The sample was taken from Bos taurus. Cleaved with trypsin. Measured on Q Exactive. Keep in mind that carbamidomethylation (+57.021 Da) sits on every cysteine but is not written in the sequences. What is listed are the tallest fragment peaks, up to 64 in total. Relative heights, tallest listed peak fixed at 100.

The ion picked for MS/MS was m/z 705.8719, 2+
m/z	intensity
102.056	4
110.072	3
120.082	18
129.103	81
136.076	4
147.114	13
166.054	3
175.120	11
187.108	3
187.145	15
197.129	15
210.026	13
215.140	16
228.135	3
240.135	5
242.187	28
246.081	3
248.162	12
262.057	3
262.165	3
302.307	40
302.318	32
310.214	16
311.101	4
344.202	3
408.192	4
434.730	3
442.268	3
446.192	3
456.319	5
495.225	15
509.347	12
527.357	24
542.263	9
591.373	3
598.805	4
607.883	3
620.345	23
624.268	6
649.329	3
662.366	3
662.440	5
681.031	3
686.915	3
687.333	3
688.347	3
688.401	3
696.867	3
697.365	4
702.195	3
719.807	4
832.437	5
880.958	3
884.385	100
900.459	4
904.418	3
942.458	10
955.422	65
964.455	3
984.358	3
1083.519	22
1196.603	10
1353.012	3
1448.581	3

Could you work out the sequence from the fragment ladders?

The neutral mass of the precursor (m/z 705.8719, 2+) is 1409.729 Da.

y ladder from the C-terminus, baseline water + proton = 19.018:
y1 147.114: +128.096 = K
y2 248.162: +101.048 = T
y3 408.192: +160.030 = C(+57.02)
y4 495.225: +87.033 = S
y5 624.268: +129.043 = E
y7 884.385: +260.117 = possibly L/I + M(+15.99), or P + Y (order not shown)
y8 955.422: +71.037 = A
y9 1083.519: +128.097 = K
y10 1196.603: +113.084 = L/I
Between the last y ion and the whole peptide (MH+): 214.13 = possibly L/I + T (order not shown)

b series, reading in from the N-terminus, initial value a proton (1.007):
b2 215.140: +214.133 = possibly L/I + T (order not shown)
b4 456.319: +241.179 = possibly K + L/I (order not shown)
b5 527.357: +71.038 = A

Reading, N- to C-terminus: [214.133]LKA[260.117]ESCTK (unresolved stretches are given as masses). Any L could be I.

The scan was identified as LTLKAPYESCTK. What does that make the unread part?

LT accounts for the 214.133 gap (calc. 214.132).
PY accounts for the 260.117 gap (calc. 260.116).
Peptide mass: 1409.722 Da (calculated).

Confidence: very high
Peaks accounted for: imm(E) (102.056), y1-H2O (129.103), imm(Y) (136.076), y1 (147.114), a2 (187.145), b2-H2O (197.129), b2 (215.140), internal-LK (242.187), y2 (248.162), b3-H2O (310.214), y3 (408.192), b4 (456.319), y4 (495.225), b5-H2O (509.347), b5 (527.357), y9²⁺ (542.263), y10²⁺ (598.805), y5 (624.268), y11²⁺ (649.329), prec-H2O²⁺ (696.867), prec-NH3²⁺ (697.365), y7 (884.385), y8 (955.422), y9 (1083.519), y10 (1196.603)